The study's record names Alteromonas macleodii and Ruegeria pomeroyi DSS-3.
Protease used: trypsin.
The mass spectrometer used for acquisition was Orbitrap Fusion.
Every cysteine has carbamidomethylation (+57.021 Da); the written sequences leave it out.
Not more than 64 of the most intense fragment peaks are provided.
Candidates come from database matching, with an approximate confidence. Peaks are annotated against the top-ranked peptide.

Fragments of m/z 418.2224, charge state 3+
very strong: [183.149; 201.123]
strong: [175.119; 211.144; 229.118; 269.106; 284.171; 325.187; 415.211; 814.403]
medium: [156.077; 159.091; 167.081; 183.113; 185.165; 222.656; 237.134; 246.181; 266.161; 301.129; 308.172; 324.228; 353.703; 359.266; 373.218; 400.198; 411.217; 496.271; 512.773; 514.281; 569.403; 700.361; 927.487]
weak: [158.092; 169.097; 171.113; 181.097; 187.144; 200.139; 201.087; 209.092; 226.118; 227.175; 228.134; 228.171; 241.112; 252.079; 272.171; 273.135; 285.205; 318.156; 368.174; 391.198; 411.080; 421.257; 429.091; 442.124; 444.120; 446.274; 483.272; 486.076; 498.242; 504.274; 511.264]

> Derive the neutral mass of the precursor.
Computed: 1251.645 Da. Method: (m/z − 1.00728) × 3.

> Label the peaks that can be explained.
y2+ +HK: 284.171
y3+ +M: 415.211
y4+ +V: 514.281
y5+ +W: 700.361
y6+ +N: 814.403
y7+ +L: 927.487
y8++ +P: 512.773
b2+ +VE: 229.118
y2-H2O+: 266.161
y4-H2O+: 496.271
a2+: 201.123
internal-PLN: 325.187
internal-VMH: 368.174
internal-NWV: 400.198
internal-PLNW: 511.264
immonium W: 159.091

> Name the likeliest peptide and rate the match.
VEPLNWVMHK [0.99]